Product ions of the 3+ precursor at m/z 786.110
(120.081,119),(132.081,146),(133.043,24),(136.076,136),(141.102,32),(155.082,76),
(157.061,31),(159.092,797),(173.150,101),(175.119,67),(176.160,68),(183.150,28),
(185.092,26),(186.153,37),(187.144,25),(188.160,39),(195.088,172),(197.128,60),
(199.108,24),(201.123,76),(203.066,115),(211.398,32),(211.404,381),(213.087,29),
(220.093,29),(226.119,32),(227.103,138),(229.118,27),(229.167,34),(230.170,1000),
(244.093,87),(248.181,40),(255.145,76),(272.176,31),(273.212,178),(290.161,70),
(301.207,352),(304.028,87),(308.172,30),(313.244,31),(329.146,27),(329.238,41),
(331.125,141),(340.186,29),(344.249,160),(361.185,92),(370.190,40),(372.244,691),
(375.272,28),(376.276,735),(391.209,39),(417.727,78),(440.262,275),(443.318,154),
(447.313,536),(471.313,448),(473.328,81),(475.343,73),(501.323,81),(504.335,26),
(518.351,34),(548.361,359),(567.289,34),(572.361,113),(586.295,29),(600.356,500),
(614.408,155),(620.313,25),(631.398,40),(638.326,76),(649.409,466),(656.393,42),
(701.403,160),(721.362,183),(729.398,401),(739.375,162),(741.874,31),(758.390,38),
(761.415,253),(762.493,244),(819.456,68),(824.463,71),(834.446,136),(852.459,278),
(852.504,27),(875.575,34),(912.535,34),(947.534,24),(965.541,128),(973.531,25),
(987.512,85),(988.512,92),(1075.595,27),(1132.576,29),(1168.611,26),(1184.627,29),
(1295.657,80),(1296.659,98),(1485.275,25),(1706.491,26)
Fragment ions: 376.276 -> y1 +K[TMT6plex], 447.313 -> y2 +A, 548.361 -> y3 +T, 649.409 -> y4 +T, 762.493 -> y5 +L, 875.575 -> y6 +L, 195.088 -> b2 +HG, 308.172 -> b3 +L, 567.289 -> b6 +TTG, 638.326 -> b7 +A, 739.375 -> b8 +T, 370.190 -> b8 2+, 852.459 -> b9 +L, 965.541 -> b10 +I, 1295.657 -> b13 +SDQ, 631.398 -> y4-H2O, 290.161 -> b3-H2O, 391.209 -> b4-H2O, 620.313 -> b7-H2O, 721.362 -> b8-H2O, 361.185 -> b8-H2O 2+, 834.446 -> b9-H2O, 417.727 -> b9-H2O 2+, 947.534 -> b10-H2O, 824.463 -> a9, 331.125 -> SDQ internal, 159.092 -> imm(W), 230.170 -> intact tag, 1296.659 -> b13 isotope
Candidates, best first: {"HGLTTGATLISDQWLLTTAK[TMT6plex]": "high, 99%"}
Modified residues: a TMT 6/10/11-plex tag on K20; Calculated monoisotopic mass: 2355.3001 Da; Cleavages seen: 14 of 19; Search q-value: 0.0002; Source protein: Haptoglobin (Hp, Q61646); Protein positions: 124-143

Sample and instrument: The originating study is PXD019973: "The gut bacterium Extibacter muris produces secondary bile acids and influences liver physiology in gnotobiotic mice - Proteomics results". The sample material stems from Mus musculus. Sample conditions: material: liver. Digestion: trypsin. The spectra were recorded on Q Exactive HF.